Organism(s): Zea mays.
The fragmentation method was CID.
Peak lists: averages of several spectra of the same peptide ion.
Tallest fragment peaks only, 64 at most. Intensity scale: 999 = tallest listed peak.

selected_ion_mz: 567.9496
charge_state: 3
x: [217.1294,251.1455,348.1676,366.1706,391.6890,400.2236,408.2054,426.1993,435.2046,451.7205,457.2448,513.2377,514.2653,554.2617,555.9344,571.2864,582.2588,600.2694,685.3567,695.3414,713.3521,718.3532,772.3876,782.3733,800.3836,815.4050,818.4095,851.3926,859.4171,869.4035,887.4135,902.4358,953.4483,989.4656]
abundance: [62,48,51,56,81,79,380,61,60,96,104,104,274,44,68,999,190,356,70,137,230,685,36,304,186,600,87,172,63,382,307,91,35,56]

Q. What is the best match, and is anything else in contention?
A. HIDFSLSSPFGGGPAGR (very high)

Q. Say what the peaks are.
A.
400.2236  y4
457.2448  y5
514.2653  y6
571.2864  y7
718.3532  y8
815.4050  y9
408.2054  y9(2+)
902.4358  y10
451.7205  y10(2+)
989.4656  y11
251.1455  b2
366.1706  b3
513.2377  b4
600.2694  b5
713.3521  b6
800.3836  b7
887.4135  b8
554.2617  y7-NH3
582.2588  b5-H2O
695.3414  b6-H2O
782.3733  b7-H2O
391.6890  b7-H2O(2+)
869.4035  b8-H2O
435.2046  b8-H2O(2+)
685.3567  a6
772.3876  a7
859.4171  a8

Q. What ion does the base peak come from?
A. The peak at m/z 571.2864 belongs to y7, i.e. the last 7 residues (GGGPAGR), charge 1+.

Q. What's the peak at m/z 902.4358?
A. The peak at m/z 902.4358 belongs to y10, i.e. the last 10 residues (SPFGGGPAGR), charge 1+.

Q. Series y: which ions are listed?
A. y4, y5, y6, y7, y8, y9, y10 and y11.

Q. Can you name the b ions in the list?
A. b2, b3, b4, b5, b6, b7 and b8.